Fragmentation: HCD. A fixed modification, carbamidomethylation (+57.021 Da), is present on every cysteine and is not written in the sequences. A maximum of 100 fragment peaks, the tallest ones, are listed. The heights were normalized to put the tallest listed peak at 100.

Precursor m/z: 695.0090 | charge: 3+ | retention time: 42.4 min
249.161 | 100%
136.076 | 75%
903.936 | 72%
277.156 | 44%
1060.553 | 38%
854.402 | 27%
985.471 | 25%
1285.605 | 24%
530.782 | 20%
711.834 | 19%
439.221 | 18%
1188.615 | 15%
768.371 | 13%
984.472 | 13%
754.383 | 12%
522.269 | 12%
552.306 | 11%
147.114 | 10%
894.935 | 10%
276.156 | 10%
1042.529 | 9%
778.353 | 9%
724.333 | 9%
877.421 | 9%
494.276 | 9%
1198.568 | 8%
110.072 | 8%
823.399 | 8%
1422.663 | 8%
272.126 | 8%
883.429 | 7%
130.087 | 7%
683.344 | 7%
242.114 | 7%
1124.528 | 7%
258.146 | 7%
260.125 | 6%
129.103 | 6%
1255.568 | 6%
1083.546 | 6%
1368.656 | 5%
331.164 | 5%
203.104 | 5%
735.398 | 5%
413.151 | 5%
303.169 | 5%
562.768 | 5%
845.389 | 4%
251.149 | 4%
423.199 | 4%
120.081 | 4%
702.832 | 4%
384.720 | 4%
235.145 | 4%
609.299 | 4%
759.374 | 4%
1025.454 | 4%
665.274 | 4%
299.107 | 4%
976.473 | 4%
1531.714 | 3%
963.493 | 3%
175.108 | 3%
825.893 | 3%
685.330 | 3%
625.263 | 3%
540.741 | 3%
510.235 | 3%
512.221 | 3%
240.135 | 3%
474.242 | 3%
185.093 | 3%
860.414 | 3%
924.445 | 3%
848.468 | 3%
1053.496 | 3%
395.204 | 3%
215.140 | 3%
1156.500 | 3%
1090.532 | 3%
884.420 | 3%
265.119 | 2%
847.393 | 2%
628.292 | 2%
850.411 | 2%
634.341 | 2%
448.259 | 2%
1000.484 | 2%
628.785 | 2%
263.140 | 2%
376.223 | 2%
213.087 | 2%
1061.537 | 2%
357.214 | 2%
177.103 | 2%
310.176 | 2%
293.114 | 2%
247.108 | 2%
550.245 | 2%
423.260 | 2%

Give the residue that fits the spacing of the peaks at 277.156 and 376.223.
A difference of 99.067 is observed; it matches valine (V), residue mass 99.068.

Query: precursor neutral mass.
Mass (neutral) 2082.005 Da, computed as (m/z − 1.00728) × 3.

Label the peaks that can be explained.
mz,ion
147.114,y(1)+ +K
276.156,y(2)+ +E
439.221,y(3)+ +Y
552.306,y(4)+ +L
683.344,y(5)+ +M
754.383,y(6)+ +A
883.429,y(7)+ +E
984.472,y(8)+ +T
1083.546,y(9)+ +V
1198.568,y(10)+ +D
1285.605,y(11)+ +S
1422.663,y(12)+ +H
711.834,y(12)++
768.371,y(13)++ +L
825.893,y(14)++ +D
854.402,y(15)++ +G
903.936,y(16)++ +V
985.471,y(17)++ +Y
277.156,b(2)+ +LY
376.223,b(3)+ +V
1000.484,b(9)+
1531.714,b(14)+
129.103,y(1)-H2O+
130.087,y(1)-NH3+
258.146,y(2)-H2O+
702.832,y(12)-H2O++
759.374,y(13)-H2O++
845.389,y(15)-H2O++
894.935,y(16)-H2O++
976.473,y(17)-H2O++
249.161,a(2)+
235.145,int YV-CO
263.140,int YV
265.119,int YE-CO
272.126,int VGD
293.114,int YE
423.199,int GDLH
110.072,imm. H
136.076,imm. Y

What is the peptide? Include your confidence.
LYVGDLHSDVTEAMLYEK (high)

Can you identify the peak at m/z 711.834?
Assignment for m/z 711.834: y(12)++, i.e. the last 12 residues (HSDVTEAMLYEK), charge 2+.

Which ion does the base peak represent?
Peak m/z 249.161 -> a(2)+: the first 2 residues (LY), charge 1+, minus CO.